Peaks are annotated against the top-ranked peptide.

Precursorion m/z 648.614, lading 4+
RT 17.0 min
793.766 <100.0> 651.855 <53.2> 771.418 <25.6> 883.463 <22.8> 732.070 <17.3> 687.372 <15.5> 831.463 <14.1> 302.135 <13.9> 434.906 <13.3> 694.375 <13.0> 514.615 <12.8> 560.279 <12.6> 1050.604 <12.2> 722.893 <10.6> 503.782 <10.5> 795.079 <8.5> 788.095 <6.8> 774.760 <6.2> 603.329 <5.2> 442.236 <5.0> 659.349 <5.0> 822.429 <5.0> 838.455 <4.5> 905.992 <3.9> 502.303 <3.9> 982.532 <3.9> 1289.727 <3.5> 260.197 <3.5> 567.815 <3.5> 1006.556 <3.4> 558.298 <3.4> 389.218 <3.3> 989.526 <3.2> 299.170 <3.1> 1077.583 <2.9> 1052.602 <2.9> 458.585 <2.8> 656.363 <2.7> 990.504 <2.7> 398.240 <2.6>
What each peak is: 1006.556 [y10], 503.782 [y10++], 567.815 [y11++ +Q], 603.329 [y12++ +A], 651.855 [y13++ +P], 434.906 [y13+++], 687.372 [y14++ +A], 458.585 [y14+++], 722.893 [y15++ +A], 771.418 [y16++ +P], 514.615 [y16+++], 656.363 [y20+++], 694.375 [y21+++ +N], 732.070 [y22+++ +L], 774.760 [y23+++ +Q], 793.766 [y24+++ +G], 831.463 [y25+++ +L], 398.240 [b4], 1050.604 [b10], 1289.727 [b13 +PAA], 905.992 [b19++], 989.526 [y10-NH3], 299.170 [int LGQ]
Proposed sequence: VLGQLNRPATPAAPAQPAGPRPNAAR 99%
Intensity explained: 75% | Bonds covered: 14 of 25 | Species: Myxococcus xanthus | Cleavage: one end was not made by the enzyme

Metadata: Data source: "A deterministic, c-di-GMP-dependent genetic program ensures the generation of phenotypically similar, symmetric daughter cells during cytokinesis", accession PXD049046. The sample is from Myxococcus xanthus. Experimental condition: material: cells; treatment: biotin 100 µM and cephalexin 35 µg/ml; time: 4 h; medium: 1% CTT liquid medium; extract: streptavidin enrichment of biotinylated proteins, on-bead tryptic digest. The protease here was trypsin. The fragmentation method was HCD, and the measurements were made on Orbitrap Exploris 480.